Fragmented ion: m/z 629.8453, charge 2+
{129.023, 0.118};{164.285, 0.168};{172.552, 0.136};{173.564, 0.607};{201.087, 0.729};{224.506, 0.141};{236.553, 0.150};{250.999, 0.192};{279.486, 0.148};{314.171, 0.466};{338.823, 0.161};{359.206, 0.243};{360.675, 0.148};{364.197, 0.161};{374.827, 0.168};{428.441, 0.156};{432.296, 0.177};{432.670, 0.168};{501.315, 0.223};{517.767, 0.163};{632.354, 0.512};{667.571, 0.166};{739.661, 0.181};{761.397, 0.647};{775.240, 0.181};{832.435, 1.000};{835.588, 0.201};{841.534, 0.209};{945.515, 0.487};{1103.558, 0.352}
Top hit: EALLAEMGVAVR
Confidence: 99%
Other possibilities: none found
PTMs: none
Calculated mass: 1257.6751 Da
Precursor mass error: +0.7 ppm
Intensity explained: 47%
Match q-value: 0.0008
Species: Homo sapiens
Measured neutral mass: 1257.676 Da
Order not fixed by the main ion series: E1-A2, G8-R12
Peak labels:
{129.023, 0.118} [?];{164.285, 0.168} [?];{172.552, 0.136} [?];{173.564, 0.607} [?];{201.087, 0.729} [b2];{224.506, 0.141} [?];{236.553, 0.150} [?];{250.999, 0.192} [?];{279.486, 0.148} [?];{314.171, 0.466} [b3];{338.823, 0.161} [?];{359.206, 0.243} [?];{360.675, 0.148} [?];{364.197, 0.161} [?];{374.827, 0.168} [?];{428.441, 0.156} [?];{432.296, 0.177} [?];{432.670, 0.168} [?];{501.315, 0.223} [y5];{517.767, 0.163} [?];{632.354, 0.512} [y6];{667.571, 0.166} [?];{739.661, 0.181} [?];{761.397, 0.647} [y7];{775.240, 0.181} [?];{832.435, 1.000} [y8];{835.588, 0.201} [?];{841.534, 0.209} [?];{945.515, 0.487} [y9];{1103.558, 0.352} [?]

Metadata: The protein sample was treated with trypsin for digestion. Acquisition was done on Orbitrap Fusion.